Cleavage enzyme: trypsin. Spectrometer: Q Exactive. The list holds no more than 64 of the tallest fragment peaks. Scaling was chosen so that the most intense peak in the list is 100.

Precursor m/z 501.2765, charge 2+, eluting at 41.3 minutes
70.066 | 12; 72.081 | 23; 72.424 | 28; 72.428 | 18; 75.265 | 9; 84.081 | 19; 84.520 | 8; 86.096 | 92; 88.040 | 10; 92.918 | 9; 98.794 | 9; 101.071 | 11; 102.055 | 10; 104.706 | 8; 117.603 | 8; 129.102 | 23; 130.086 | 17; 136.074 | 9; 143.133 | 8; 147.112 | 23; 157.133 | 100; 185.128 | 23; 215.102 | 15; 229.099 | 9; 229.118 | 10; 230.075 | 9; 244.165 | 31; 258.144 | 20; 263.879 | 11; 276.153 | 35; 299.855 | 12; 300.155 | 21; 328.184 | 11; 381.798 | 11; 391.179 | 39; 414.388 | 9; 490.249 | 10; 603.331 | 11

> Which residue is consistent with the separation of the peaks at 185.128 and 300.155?
With a residue mass of 115.027, aspartate (D) matches the gap of 115.027.

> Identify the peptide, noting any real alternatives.
ALDVLVN(deam)EK
Confidence: very high

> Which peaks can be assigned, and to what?
72.08: imm(V)
84.08: imm(K-NH3)
86.10: imm(L/I)
88.04: imm(D)
102.06: imm(E)
129.10: y1-H2O
130.09: y1-NH3
147.11: y1
157.13: a2
185.13: b2
215.10: DV internal
229.12: LD internal
258.14: y2-H2O
276.15: y2
300.16: b3
328.18: LDV internal
391.18: y3
490.25: y4
603.33: y5

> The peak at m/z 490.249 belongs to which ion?
mz=490.249; ion=y4; description=the last 4 residues (VNEK), charge 1+

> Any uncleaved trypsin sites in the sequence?
No.

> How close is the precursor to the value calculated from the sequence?
Theory gives m/z 501.2793; the error is then -5.6 ppm.

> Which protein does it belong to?
Uncharacterized protein (NITMOv2_0369, A0A0K2G791), residues 60 to 68.